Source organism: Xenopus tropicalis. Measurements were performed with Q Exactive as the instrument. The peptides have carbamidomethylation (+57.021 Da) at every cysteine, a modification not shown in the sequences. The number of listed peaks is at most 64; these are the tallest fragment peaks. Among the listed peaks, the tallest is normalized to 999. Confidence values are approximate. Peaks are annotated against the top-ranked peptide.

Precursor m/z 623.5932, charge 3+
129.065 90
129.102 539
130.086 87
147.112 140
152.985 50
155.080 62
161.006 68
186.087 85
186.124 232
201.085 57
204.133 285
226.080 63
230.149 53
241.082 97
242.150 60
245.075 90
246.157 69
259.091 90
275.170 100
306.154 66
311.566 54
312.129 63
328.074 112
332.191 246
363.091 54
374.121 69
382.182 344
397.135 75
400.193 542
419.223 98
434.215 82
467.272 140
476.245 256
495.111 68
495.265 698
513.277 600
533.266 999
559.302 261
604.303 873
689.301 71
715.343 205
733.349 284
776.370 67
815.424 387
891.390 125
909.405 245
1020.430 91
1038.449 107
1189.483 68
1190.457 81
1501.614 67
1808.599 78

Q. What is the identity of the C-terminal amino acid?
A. Lysine, written K.

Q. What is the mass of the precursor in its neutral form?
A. It comes to 1867.758 Da, via (m/z − 1.00728) × 3.

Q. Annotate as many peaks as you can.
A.
m/z 129.07: int AG
m/z 129.10: y1-H2O
m/z 130.09: y1-NH3
m/z 147.11: y1
m/z 186.09: int AGG
m/z 186.12: y2-H2O
m/z 201.09: int EA
m/z 204.13: y2
m/z 226.08: b2-H2O
m/z 241.08: int EE-H2O
m/z 245.08: int DE
m/z 259.09: int EE
m/z 275.17: y3
m/z 332.19: y4
m/z 374.12: int DEE
m/z 382.18: b3-H2O
m/z 400.19: b3
m/z 419.22: y5
m/z 476.25: y6
m/z 495.11: int PS[Phospho]DD
m/z 495.27: b4-H2O
m/z 513.28: b4
m/z 533.27: y7
m/z 604.30: y8
m/z 733.35: y9
m/z 909.41: b8-H3PO4
m/z 1038.45: b9-H3PO4

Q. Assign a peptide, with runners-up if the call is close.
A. ENRIPS[Phospho]DDEEAGGSGAGK
Match confidence: very strong

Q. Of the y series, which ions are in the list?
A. y1, y2, y3, y4, y5, y6, y7, y8 and y9.